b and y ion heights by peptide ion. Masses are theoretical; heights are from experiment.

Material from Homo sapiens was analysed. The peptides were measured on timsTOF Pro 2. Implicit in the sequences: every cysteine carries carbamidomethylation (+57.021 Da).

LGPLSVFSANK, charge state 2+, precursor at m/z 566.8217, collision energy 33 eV
(752.394, 999) <y7>
(865.478, 412) <y8>
(332.193, 282) <y3>
(261.156, 260) <y2>
(665.362, 229) <y6>
(468.282, 183) <b5>
(268.166, 173) <b3>
(872.488, 173) <b9>
(566.293, 146) <y5>
(1019.552, 146) <y10>
(567.350, 114) <b6>
(419.225, 87) <y4>
(962.531, 43) <y9>

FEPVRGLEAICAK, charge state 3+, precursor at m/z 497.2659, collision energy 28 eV
(607.340, 999) <y11^2+>
(558.813, 191) <y10^2+>
(999.526, 191) <b9>
(672.342, 159) <b12^2+>
(671.861, 156) <y12^2+>
(378.181, 146) <y3>
(509.279, 146) <y9^2+>
(691.344, 143) <y6>
(562.302, 125) <y5>
(861.450, 106) <y8>
(491.265, 90) <y4>
(686.362, 85) <b6>
(218.150, 15) <y2>
(402.718, 13) <y7^2+>

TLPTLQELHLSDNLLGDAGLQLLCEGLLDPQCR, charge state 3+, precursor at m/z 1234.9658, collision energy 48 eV
(560.261, 999) <y4>
(788.372, 452) <y6>
(958.477, 337) <y8>
(675.288, 313) <y5>
(1247.551, 249) <y10>
(1115.589, 230) <b21^2+>
(857.934, 222) <y14^2+>
(1308.689, 208) <b24^2+>
(966.507, 205) <b18^2+>
(801.392, 203) <y13^2+>
(1404.194, 181) <y25^2+>
(788.422, 162) <b14^2+>
(1684.874, 150) <b31^2+>
(1458.263, 148) <b27^2+>
(526.324, 146) <b5>
(1235.607, 140) <y22^2+>
(1401.721, 140) <b26^2+>
(1373.210, 130) <b25^2+>
(995.018, 123) <b19^2+>
(1572.318, 119) <b29^2+>
(901.456, 117) <y7>
(886.445, 111) <y15^2+>
(1228.673, 103) <b23^2+>
(1360.635, 103) <y11>
(1172.131, 101) <b22^2+>
(1007.988, 99) <y18^2+>
(1051.560, 93) <b20^2+>
(1575.838, 90) <b14>
(921.964, 88) <y16^2+>
(335.150, 74) <y2>
(1514.805, 64) <b28^2+>
(1601.777, 64) <y13>
(1473.719, 39) <y12>
(1087.520, 18) <y9>

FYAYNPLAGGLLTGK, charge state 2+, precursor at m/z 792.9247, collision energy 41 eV
(926.567, 999) <y10>
(382.176, 818) <b3>
(1040.610, 567) <y11>
(645.393, 374) <y7>
(756.335, 179) <b6>
(1203.673, 177) <y12>
(418.266, 171) <y4>
(545.239, 169) <b4>
(1274.710, 169) <y13>
(1381.715, 159) <b13>
(305.182, 149) <y3>
(311.139, 149) <b2>
(588.372, 147) <y6>
(997.478, 145) <b9>
(659.282, 139) <b5>
(716.430, 133) <y8>
(869.419, 133) <b7>
(531.350, 102) <y5>
(829.514, 94) <y9>
(940.456, 76) <b8>
(1167.583, 72) <b11>

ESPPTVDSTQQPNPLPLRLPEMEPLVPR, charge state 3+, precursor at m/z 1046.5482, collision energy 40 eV
(970.503, 999) <y8>
(668.874, 865) <y11^2+>
(611.304, 772) <b6>
(773.942, 764) <y13^2+>
(1048.588, 722) <y18^2+>
(1206.657, 604) <y21^2+>
(1264.171, 378) <y22^2+>

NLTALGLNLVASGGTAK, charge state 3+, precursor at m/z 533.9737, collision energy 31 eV
(591.310, 999) <y7>
(433.241, 781) <y5>
(520.273, 732) <y6>
(683.409, 712) <b7>
(690.378, 623) <y8>
(376.219, 539) <y4>
(296.158, 480) <y7^2+>
(803.462, 480) <y9>
(917.505, 435) <y10>
(319.198, 425) <y3>
(910.536, 410) <b9>
(513.303, 400) <b5>
(570.325, 351) <b6>
(400.219, 346) <b4>
(797.452, 346) <b8>
(1087.611, 242) <y12>
(1485.864, 45) <y16>

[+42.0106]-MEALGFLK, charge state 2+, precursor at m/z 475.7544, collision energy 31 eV
(260.197, 999) <y2>
(464.287, 612) <y4>
(648.408, 605) <y6>
(777.451, 598) <y7>
(303.101, 571) <b2>
(374.138, 523) <b3>
(577.371, 476) <y5>
(407.265, 245) <y3>